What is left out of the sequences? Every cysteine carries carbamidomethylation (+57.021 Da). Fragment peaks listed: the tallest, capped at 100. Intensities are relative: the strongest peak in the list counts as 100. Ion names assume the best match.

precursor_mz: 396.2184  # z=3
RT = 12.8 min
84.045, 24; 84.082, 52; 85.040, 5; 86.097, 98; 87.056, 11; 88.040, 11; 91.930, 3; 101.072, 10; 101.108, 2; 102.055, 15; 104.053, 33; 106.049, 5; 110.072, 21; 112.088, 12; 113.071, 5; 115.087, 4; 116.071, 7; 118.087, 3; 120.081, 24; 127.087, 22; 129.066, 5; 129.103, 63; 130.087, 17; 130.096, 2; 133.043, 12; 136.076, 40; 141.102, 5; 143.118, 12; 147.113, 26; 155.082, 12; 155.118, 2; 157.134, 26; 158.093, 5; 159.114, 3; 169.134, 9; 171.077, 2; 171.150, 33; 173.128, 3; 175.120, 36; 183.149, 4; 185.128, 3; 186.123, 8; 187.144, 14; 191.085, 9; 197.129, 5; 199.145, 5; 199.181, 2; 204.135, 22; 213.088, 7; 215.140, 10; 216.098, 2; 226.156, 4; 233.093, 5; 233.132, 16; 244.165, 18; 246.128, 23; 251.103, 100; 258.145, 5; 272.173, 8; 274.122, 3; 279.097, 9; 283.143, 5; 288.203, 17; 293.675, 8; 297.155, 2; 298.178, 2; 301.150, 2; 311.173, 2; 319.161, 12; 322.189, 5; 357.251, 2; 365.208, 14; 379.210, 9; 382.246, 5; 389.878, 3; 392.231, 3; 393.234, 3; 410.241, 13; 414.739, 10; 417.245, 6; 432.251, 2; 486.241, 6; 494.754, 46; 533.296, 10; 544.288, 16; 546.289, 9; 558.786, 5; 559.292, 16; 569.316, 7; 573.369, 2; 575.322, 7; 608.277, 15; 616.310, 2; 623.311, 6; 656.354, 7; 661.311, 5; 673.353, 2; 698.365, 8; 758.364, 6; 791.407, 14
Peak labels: y1 +R (175.120); y2 +P (272.173); y5^2 +SAR (293.675); y7^2 +LE (414.739); y8^2 +C (494.754); y9^2 +V (544.288); b2 +VV (199.145); y1-NH3 (158.093); y5-NH3 (569.316); y6-NH3 (698.365); y8-NH3^2 (486.241); a2 (171.150); imm. E-H2O (84.045); imm. L/I (86.097); imm. E (102.055); imm. R-NH3 (112.088); imm. C(cam) (133.043)
Possible sequences:
1. VVCLESARPR 99%
Theoretical neutral mass: 1185.6288 Da
Error: +3.8 ppm
Matched intensity: 27%
Bonds covered: 6 of 9
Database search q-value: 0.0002
Measured neutral mass: 1185.633 Da
Order taken from the database: L4-E5, S6-R8

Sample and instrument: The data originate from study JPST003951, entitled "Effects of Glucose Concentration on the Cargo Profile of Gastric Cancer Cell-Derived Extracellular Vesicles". The biological source of the sample is Mus musculus. Conditions of this sample: strain: GAN-KP gastric cancer cells; material: extracellular vesicles from conditioned medium. Proteolysis: trypsin. Acquired on Q Exactive.